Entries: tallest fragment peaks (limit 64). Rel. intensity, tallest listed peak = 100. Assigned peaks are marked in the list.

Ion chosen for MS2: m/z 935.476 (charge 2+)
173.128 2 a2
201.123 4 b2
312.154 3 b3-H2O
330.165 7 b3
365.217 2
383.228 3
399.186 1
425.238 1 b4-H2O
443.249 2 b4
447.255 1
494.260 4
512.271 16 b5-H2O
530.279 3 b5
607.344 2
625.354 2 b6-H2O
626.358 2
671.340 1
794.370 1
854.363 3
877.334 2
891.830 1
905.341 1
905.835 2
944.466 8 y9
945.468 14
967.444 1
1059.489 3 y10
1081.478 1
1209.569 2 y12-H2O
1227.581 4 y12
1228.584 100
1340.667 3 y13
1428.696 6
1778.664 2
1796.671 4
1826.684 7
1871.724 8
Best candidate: TVELSIPADPANLDSEAK
Conf.: 90%
Next best: none
Elemental formula: C80H132N20O31
Calculated monoisotopic mass: 1868.9367 Da
Intensity explained: 27%
Backbone bonds with an ion: 7 of 17
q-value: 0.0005
Residues the ladder does not order: T1-V2, P7-A8, P10-K18

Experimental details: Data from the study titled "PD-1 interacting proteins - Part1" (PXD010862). The biological material was derived from Mus musculus. The sample was digested using trypsin. Spectra from Orbitrap Fusion Lumos. The software merged each recognised isotope cluster into one peak at charge 1.